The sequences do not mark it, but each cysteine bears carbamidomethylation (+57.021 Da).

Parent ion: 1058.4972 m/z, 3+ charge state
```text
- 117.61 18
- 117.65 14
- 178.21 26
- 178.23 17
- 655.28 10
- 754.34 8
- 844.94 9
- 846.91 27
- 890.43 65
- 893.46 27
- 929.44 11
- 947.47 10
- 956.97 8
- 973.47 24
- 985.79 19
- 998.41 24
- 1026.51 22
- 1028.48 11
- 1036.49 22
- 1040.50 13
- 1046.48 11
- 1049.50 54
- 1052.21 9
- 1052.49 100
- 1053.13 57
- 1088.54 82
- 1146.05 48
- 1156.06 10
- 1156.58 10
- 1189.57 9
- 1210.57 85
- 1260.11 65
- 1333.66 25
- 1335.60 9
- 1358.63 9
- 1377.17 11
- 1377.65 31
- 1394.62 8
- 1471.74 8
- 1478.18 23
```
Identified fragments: y11 at 1189.57, y15++ at 846.91, y16++ at 890.43, y19++ at 1088.54, y20++ at 1146.05, y21++ at 1210.57, y22++ at 1260.11, y23++ at 1333.66, y24++ at 1377.17, y26++ at 1478.18, y26+++ at 985.79, b6 at 655.28, b7 at 754.34, b9 at 998.41, b12 at 1394.62, b18++ at 1028.48, y9-NH3 at 973.47, p-H2O+++ at 1052.49, y24++ 13C at 1377.65
Possible sequences:
1. FASDSFVEDPWLSPKYDAQESQVSLDGR - probable
PTMs: none
Elemental formula: C141H205N35O49
Monoisotopic mass: 3172.4625 Da
Error: +2.3 ppm
Backbone bonds with an ion: 11 of 27
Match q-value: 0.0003
Observed mass: 3172.470 Da
Peptide ends: one end was not made by the enzyme
Order not fixed by the main ion series: F1-A2, S3-D4, P10-L12, P14-D17, Q19-R28

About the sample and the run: The instrument in this experiment was Orbitrap Fusion ETD; ions were fragmented by HCD. Material: synthetic peptides.